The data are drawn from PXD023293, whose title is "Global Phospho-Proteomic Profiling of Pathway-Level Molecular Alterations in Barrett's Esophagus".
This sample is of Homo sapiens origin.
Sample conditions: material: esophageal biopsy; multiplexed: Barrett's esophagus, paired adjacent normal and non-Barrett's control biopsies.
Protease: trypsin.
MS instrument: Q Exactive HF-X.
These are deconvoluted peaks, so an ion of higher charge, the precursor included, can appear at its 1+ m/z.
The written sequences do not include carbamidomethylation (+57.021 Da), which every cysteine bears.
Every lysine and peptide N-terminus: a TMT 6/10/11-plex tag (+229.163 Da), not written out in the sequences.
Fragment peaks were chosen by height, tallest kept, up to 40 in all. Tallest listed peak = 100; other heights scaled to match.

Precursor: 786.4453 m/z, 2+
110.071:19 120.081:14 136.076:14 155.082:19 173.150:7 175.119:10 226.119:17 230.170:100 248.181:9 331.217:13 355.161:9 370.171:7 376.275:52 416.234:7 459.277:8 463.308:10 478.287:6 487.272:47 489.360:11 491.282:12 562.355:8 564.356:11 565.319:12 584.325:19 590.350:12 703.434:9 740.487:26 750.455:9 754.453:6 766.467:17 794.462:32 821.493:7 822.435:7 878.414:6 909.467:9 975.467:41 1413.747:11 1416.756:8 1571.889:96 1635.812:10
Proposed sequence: TFSWASVTSK
Probability correct: 99%
Modified residues: only the fixed ones; Chemical formula: C67[13C]8H116N14[15N]2O20; Theoretical neutral mass: 1570.8761 Da; Protein: Ras GTPase-activating protein-binding protein 1 (G3BP1, Q13283); Order not fixed by the main ion series: none
Annotated peaks:
m/z 376.275: y1
m/z 463.308: y2
m/z 564.356: y3
m/z 750.455: y5
m/z 821.493: y6
m/z 331.217: b1
m/z 478.287: b2
m/z 565.319: b3
m/z 822.435: b5
m/z 909.467: b6
m/z 1571.889: p
m/z 120.081: imm(F)
m/z 230.170: intact tag